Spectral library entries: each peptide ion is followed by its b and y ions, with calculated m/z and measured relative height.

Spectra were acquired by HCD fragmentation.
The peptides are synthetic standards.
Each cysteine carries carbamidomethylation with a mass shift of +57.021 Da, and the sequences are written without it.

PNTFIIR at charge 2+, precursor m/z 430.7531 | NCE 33
175.119/519 <y1>
212.103/360 <b2>
288.203/160 <y2>
313.151/80 <b3>
401.287/330 <y3>
548.355/360 <y4>
649.403/699 <y5>
763.446/999 <y6>

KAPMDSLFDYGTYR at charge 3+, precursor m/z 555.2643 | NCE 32
175.119/250 <y1>
200.139/50 <b2>
315.649/20 <b6^2>
330.161/60 <y5^2>
338.182/90 <y2>
428.233/30 <b4>
439.230/150 <y3>
461.209/30 <y7^2>
496.251/999 <y4>
543.260/120 <b5>
613.282/70 <b11^2>
630.292/310 <b6>
659.315/829 <y5>
743.376/470 <b7>
774.342/759 <y6>
890.444/40 <b8>
921.410/340 <y7>
1005.471/210 <b9>
1034.494/10 <y8>

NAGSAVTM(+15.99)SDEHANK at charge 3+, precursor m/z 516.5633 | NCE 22
186.087/220 <b2>
243.109/20 <b3>
330.141/30 <b4>
474.198/20 <y8^2>
524.722/140 <y9^2>
574.256/140 <y10^2>
609.775/170 <y11^2>
653.291/140 <y12^2>
681.801/999 <y13^2>
713.321/40 <y6>
717.320/120 <y14^2>
800.353/20 <y7>
947.389/10 <y8>
1048.436/30 <y9>

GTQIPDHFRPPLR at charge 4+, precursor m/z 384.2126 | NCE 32
159.076/90 <b2>
175.119/200 <y1>
241.658/30 <y4^2>
288.203/10 <y2>
308.184/110 <y7^3>
319.708/30 <y5^2>
346.526/10 <y8^3>
378.877/320 <y9^3>
385.256/40 <y3>
393.243/170 <y6^2>
453.910/30 <b12^3>
461.772/719 <y7^2>
482.309/220 <y4>
519.286/260 <y8^2>
567.812/999 <y9^2>
624.354/30 <y10^2>

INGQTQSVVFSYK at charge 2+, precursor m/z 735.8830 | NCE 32
147.113/250 <y1>
228.134/529 <b2>
285.156/430 <b3>
310.176/340 <y2>
397.208/669 <y3>
413.214/60 <b4>
514.262/50 <b5>
544.277/919 <y4>
642.321/30 <b6>
643.345/739 <y5>
742.413/290 <y6>
829.445/899 <y7>
957.504/500 <y8>
1058.552/999 <y9>
1186.610/130 <y10>
1243.632/659 <y11>
1357.675/150 <y12>

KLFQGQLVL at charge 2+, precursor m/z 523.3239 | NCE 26
132.102/230 <y1>
231.170/160 <y2>
242.186/10 <b2>
351.700/140 <b6^2>
389.255/20 <b3>
408.242/170 <b7^2>
457.777/30 <b8^2>
517.313/30 <b4>
702.393/390 <b6>
815.477/999 <b7>
914.546/340 <b8>

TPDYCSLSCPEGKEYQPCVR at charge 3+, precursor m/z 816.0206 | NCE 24
314.135/399 <b3>
531.271/399 <y4>
568.779/200 <y9^2>
681.827/399 <y11^2>
761.842/200 <y12^2>
805.359/399 <y13^2>
822.393/200 <y6>
905.417/799 <y15^2>
951.435/399 <y7>
985.432/999 <y16^2>
1066.964/399 <y17^2>
1124.477/599 <y18^2>